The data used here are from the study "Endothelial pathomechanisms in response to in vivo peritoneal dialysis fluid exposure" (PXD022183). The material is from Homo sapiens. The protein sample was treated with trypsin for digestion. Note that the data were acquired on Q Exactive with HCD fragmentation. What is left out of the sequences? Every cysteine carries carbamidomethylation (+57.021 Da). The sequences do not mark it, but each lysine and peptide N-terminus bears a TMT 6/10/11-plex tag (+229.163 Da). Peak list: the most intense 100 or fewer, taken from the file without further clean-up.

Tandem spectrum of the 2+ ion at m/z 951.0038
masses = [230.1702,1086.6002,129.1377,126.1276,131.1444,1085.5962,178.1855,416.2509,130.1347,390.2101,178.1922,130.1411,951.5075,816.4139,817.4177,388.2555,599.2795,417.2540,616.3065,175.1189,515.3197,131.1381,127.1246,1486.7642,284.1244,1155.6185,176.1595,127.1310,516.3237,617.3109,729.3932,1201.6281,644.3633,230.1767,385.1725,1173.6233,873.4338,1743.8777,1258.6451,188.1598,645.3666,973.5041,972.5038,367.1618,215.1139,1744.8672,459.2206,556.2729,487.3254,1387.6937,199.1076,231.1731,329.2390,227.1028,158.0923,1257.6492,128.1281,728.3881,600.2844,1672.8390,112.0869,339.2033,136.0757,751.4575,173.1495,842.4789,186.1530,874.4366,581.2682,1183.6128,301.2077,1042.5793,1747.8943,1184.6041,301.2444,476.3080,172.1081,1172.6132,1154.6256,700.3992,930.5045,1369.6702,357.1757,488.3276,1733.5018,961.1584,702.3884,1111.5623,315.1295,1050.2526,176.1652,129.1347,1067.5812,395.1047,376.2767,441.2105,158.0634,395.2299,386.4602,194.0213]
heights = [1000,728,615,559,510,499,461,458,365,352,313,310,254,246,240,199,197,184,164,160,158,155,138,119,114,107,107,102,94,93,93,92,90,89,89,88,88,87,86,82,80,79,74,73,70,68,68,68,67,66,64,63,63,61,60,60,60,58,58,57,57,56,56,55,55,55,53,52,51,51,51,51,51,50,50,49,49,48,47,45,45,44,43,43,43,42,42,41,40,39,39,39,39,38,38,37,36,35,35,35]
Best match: WVEGN(+0.98)GVLSLPEGTGR (near certain, 98%)
PTMs: deamidation on N5 | Formula: C81[13C]4H134N21[15N]O27 | Theoretical neutral mass: 1899.9893 Da | Bonds covered: 11 of 15 | Protein match: Polyunsaturated fatty acid lipoxygenase ALOX15 (ALOX15, P16050) | Protein positions: 99-114 | Measured neutral mass: 1899.993 Da | Stretches of unproven order: G4-N5, P11-E12, G13-G15
Peak assignments: immonium R-NH3 at 112.0869, reporter ion at 126.1276, reporter ion at 127.1246, reporter ion at 127.1310, reporter ion at 128.1281, reporter ion at 129.1347, reporter ion at 129.1377, reporter ion at 130.1347, reporter ion at 130.1411, reporter ion at 131.1381, reporter ion at 131.1444, y1-NH3 at 158.0923, y1 at 175.1189, y2-NH3 at 215.1139, cleaved tag at 230.1702, cleaved tag M+1 at 231.1731, internal-PEG at 284.1244, internal-PEGT at 385.1725, a1 at 388.2555, y4 at 390.2101, b1 at 416.2509, b1 M+1 at 417.2540, a2 at 487.3254, a2 M+1 at 488.3276, b2 at 515.3197, b2 M+1 at 516.3237, y6-NH3 at 599.2795, y6-NH3 M+1 at 600.2844, y6 at 616.3065, y6 M+1 at 617.3109, b3 at 644.3633, y7 at 729.3932, b5 at 816.4139, b5 M+1 at 817.4177, b6 at 873.4338, b6 M+1 at 874.4366, b7 at 972.5038, b7 M+1 at 973.5041, b8-H2O at 1067.5812, b8 at 1085.5962, b9 at 1172.6132, y13 at 1257.6492, y13 M+1 at 1258.6451, y14-NH3 at 1369.6702